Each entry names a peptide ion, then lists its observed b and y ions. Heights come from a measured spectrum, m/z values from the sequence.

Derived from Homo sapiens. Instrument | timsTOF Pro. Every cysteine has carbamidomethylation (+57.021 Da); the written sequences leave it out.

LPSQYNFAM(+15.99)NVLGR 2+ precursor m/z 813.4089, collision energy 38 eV
```
Mz 345.224 Int 24 <y3+>
Mz 426.235 Int 26 <b4+>
Mz 558.336 Int 49 <y5+>
Mz 589.298 Int 35 <b5+>
Mz 703.341 Int 100 <b6+>
Mz 705.371 Int 60 <y6+>
Mz 776.408 Int 80 <y7+>
Mz 850.409 Int 11 <b7+>
Mz 921.446 Int 61 <b8+>
Mz 923.477 Int 70 <y8+>
Mz 1037.520 Int 25 <y9+>
Mz 1200.583 Int 57 <y10+>
```

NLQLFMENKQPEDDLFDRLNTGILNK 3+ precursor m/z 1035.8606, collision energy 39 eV
```
Mz 228.134 Int 72 <b2+>
Mz 356.193 Int 100 <b3+>
Mz 374.240 Int 38 <y3+>
Mz 702.404 Int 79 <y12++>
Mz 747.386 Int 49 <b6+>
Mz 759.917 Int 53 <y13++>
Mz 876.428 Int 58 <b7+>
Mz 994.508 Int 79 <y17++>
Mz 1039.480 Int 12 <b17++>
Mz 1058.555 Int 26 <y18++>
Mz 1115.577 Int 14 <y19++>
Mz 1245.618 Int 66 <y21++>
Mz 1246.625 Int 51 <b10+>
Mz 1375.695 Int 52 <y23++>
```

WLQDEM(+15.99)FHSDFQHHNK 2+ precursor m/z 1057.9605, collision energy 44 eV
```
Mz 300.171 Int 36 <b2+>
Mz 398.215 Int 100 <y3+>
Mz 428.229 Int 81 <b3+>
Mz 535.274 Int 93 <y4+>
Mz 543.256 Int 40 <b4+>
Mz 672.299 Int 59 <b5+>
Mz 810.401 Int 63 <y6+>
Mz 925.427 Int 30 <y7+>
Mz 1012.460 Int 17 <y8+>
Mz 1103.462 Int 51 <b8+>
Mz 1149.518 Int 30 <y9+>
Mz 1305.521 Int 66 <b10+>
Mz 1443.622 Int 96 <y11+>
```

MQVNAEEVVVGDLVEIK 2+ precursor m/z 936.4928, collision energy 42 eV
```
Mz 260.106 Int 48 <b2+>
Mz 359.175 Int 64 <b3+>
Mz 389.239 Int 100 <y3+>
Mz 473.218 Int 44 <b4+>
Mz 488.308 Int 56 <y4+>
Mz 544.255 Int 57 <b5+>
Mz 601.392 Int 22 <y5+>
Mz 673.297 Int 48 <b6+>
Mz 716.419 Int 39 <y6+>
Mz 773.440 Int 85 <y7+>
Mz 802.340 Int 69 <b7+>
Mz 872.509 Int 19 <y8+>
Mz 901.408 Int 47 <b8+>
Mz 971.577 Int 27 <y9+>
Mz 1000.477 Int 21 <b9+>
Mz 1070.646 Int 26 <y10+>
Mz 1099.545 Int 10 <b10+>
Mz 1156.567 Int 9 <b11+>
Mz 1199.688 Int 40 <y11+>
Mz 1328.731 Int 21 <y12+>
Mz 1384.678 Int 46 <b13+>
```

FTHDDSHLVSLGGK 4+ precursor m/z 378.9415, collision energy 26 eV
```
Mz 261.156 Int 49 <y3+>
Mz 374.240 Int 48 <y4+>
Mz 461.272 Int 100 <y5+>
Mz 560.340 Int 58 <y6+>
Mz 616.236 Int 36 <b5+>
Mz 703.268 Int 42 <b6+>
Mz 810.483 Int 31 <y8+>
Mz 840.327 Int 85 <b7+>
```

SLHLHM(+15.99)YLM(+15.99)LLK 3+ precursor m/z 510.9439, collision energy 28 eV
```
Mz 338.182 Int 71 <b3+>
Mz 449.716 Int 100 <b7++>
Mz 451.266 Int 27 <b4+>
Mz 506.258 Int 91 <b8++>
Mz 520.316 Int 44 <y4+>
Mz 579.775 Int 55 <b9++>
Mz 588.325 Int 74 <b5+>
Mz 633.400 Int 83 <y5+>
Mz 665.854 Int 71 <y10++>
Mz 735.361 Int 56 <b6+>
Mz 796.464 Int 29 <y6+>
Mz 898.424 Int 11 <b7+>
Mz 943.499 Int 53 <y7+>
Mz 1011.508 Int 41 <b8+>
```

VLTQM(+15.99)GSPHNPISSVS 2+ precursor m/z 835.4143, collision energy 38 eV
```
Mz 292.150 Int 53 <y3+>
Mz 442.266 Int 100 <b4+>
Mz 589.319 Int 51 <y6+>
Mz 646.323 Int 9 <b6+>
Mz 733.355 Int 43 <b7+>
Mz 937.474 Int 26 <y9+>
Mz 1081.510 Int 31 <b10+>
Mz 1081.527 Int 44 <y11+>
```

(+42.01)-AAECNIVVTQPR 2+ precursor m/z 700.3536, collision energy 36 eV
```
Mz 272.172 Int 16 <y2+>
Mz 314.135 Int 27 <b3+>
Mz 400.230 Int 45 <y3+>
Mz 474.165 Int 46 <b4+>
Mz 501.278 Int 48 <y4+>
Mz 588.208 Int 47 <b5+>
Mz 600.346 Int 65 <y5+>
Mz 699.415 Int 100 <y6+>
Mz 701.292 Int 29 <b6+>
Mz 800.361 Int 22 <b7+>
Mz 812.499 Int 49 <y7+>
Mz 926.542 Int 53 <y8+>
Mz 1086.572 Int 31 <y9+>
Mz 1215.615 Int 14 <y10+>
```

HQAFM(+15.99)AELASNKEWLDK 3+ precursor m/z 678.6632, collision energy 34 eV
```
Mz 262.140 Int 30 <y2+>
Mz 266.125 Int 81 <b2+>
Mz 316.136 Int 49 <b5++>
Mz 337.162 Int 29 <b3+>
Mz 351.655 Int 27 <b6++>
Mz 375.224 Int 36 <y3+>
Mz 416.176 Int 75 <b7++>
Mz 466.745 Int 27 <y7++>
Mz 484.230 Int 72 <b4+>
Mz 510.261 Int 73 <y8++>
Mz 545.780 Int 33 <y9++>
Mz 551.753 Int 47 <b10++>
Mz 561.303 Int 95 <y4+>
Mz 602.322 Int 44 <y10++>
Mz 631.266 Int 48 <b5+>
Mz 666.843 Int 38 <y11++>
Mz 690.346 Int 53 <y5+>
Mz 702.303 Int 62 <b6+>
Mz 737.343 Int 32 <b13++>
Mz 818.441 Int 22 <y6+>
Mz 831.345 Int 100 <b7+>
Mz 849.414 Int 49 <y14++>
Mz 884.932 Int 51 <y15++>
Mz 886.925 Int 38 <b15++>
Mz 932.484 Int 12 <y7+>
Mz 944.429 Int 12 <b8+>
Mz 944.438 Int 32 <b16++>
Mz 948.962 Int 16 <y16++>
Mz 1015.467 Int 33 <b9+>
Mz 1019.516 Int 37 <y8+>
Mz 1090.553 Int 28 <y9+>
Mz 1102.499 Int 6 <b10+>
Mz 1203.637 Int 26 <y10+>
Mz 1216.542 Int 25 <b11+>
Mz 1332.679 Int 26 <y11+>
```

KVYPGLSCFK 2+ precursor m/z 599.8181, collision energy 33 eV
```
Mz 294.181 Int 32 <y2+>
Mz 391.234 Int 20 <b3+>
Mz 454.212 Int 54 <y3+>
Mz 541.244 Int 46 <y4+>
Mz 545.308 Int 45 <b5+>
Mz 654.328 Int 53 <y5+>
Mz 658.392 Int 40 <b6+>
Mz 711.349 Int 55 <y6+>
Mz 808.402 Int 100 <y7+>
Mz 905.455 Int 22 <b8+>
Mz 971.466 Int 39 <y8+>
Mz 1052.523 Int 44 <b9+>
Mz 1070.534 Int 63 <y9+>
```

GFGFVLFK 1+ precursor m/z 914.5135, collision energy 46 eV
```
Mz 262.119 Int 20 <b3+>
Mz 294.181 Int 44 <y2+>
Mz 407.265 Int 57 <y3+>
Mz 409.187 Int 61 <b4+>
Mz 506.334 Int 68 <y4+>
Mz 508.255 Int 56 <b5+>
Mz 621.340 Int 100 <b6+>
Mz 653.402 Int 26 <y5+>
Mz 710.424 Int 46 <y6+>
Mz 768.408 Int 61 <b7+>
```

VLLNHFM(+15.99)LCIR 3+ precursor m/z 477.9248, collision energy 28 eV
```
Mz 288.203 Int 100 <y2+>
Mz 448.234 Int 53 <y3+>
Mz 496.744 Int 86 <y7++>
Mz 553.765 Int 29 <y8++>
Mz 561.318 Int 85 <y4+>
Mz 610.307 Int 45 <y9++>
Mz 666.849 Int 61 <y10++>
Mz 708.353 Int 46 <y5+>
Mz 724.414 Int 46 <b6+>
Mz 855.422 Int 31 <y6+>
Mz 992.480 Int 24 <y7+>
```

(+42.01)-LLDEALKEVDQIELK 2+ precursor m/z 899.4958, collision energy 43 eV
```
Mz 260.197 Int 35 <y2+>
Mz 384.213 Int 41 <b3+>
Mz 389.239 Int 100 <y3+>
Mz 502.324 Int 23 <y4+>
Mz 513.255 Int 29 <b4+>
Mz 584.293 Int 23 <b5+>
Mz 630.382 Int 29 <y5+>
Mz 697.377 Int 28 <b6+>
Mz 745.409 Int 34 <y6+>
Mz 844.477 Int 40 <y7+>
Mz 954.514 Int 36 <b8+>
Mz 973.520 Int 37 <y8+>
Mz 1053.583 Int 34 <b9+>
Mz 1101.615 Int 19 <y9+>
Mz 1168.610 Int 18 <b10+>
Mz 1296.668 Int 16 <b11+>
```